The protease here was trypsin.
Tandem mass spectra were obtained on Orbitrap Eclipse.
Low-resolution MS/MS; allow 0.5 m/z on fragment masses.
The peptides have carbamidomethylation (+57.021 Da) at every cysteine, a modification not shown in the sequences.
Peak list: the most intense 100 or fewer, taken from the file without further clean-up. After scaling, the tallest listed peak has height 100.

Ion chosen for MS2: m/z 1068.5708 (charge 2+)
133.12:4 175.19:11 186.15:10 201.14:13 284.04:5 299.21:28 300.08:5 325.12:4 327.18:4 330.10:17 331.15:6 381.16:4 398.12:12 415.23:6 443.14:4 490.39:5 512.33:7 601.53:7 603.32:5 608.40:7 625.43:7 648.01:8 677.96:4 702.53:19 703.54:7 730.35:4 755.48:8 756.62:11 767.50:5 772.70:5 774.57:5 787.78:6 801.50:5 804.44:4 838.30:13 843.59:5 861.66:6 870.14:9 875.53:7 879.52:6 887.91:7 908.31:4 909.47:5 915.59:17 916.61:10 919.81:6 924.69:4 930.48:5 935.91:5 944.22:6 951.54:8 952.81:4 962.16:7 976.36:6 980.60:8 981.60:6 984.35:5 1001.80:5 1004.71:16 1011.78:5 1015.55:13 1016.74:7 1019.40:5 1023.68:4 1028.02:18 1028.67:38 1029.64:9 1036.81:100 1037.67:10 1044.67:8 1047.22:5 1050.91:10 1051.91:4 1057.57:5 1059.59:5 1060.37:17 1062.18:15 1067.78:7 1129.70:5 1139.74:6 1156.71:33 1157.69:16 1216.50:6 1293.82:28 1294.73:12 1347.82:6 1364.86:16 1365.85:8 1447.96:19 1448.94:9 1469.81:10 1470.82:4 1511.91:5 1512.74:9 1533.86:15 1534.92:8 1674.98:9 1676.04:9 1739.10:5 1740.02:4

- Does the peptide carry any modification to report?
  Yes, the peptide bears oxidation on M7.

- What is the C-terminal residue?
  Arginine, i.e. R.

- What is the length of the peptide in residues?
  19 residues long.

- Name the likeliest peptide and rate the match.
  NALVNLM(+15.99)AHQLNVTGQQIR (99%)

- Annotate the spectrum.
  175.19 = y1; 186.15 = b2; 299.21 = b3; 512.33 = b5; 601.53 = y5; 608.40 = b6-NH3; 625.43 = b6; 702.53 = y6; 703.54 = y6 isotope; 755.48 = b7-NH3; 756.62 = y13++; 801.50 = y7; 843.59 = b8; 870.14 = y15++; 915.59 = y8; 916.61 = y8 isotope; 980.60 = b9; 981.60 = b9 isotope; 1028.67 = y9; 1029.64 = y9 isotope; 1059.59 = prec-H2O++; 1139.74 = y10-NH3; 1156.71 = y10; 1157.69 = y10 isotope; 1293.82 = y11; 1294.73 = y11 isotope; 1347.82 = y12-NH3; 1364.86 = y12; 1365.85 = y12 isotope; 1511.91 = y13; 1739.10 = y15; 1740.02 = y15 isotope

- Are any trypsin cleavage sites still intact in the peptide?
  None present.

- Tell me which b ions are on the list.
  b2, b3, b5, b6, b8 and b9.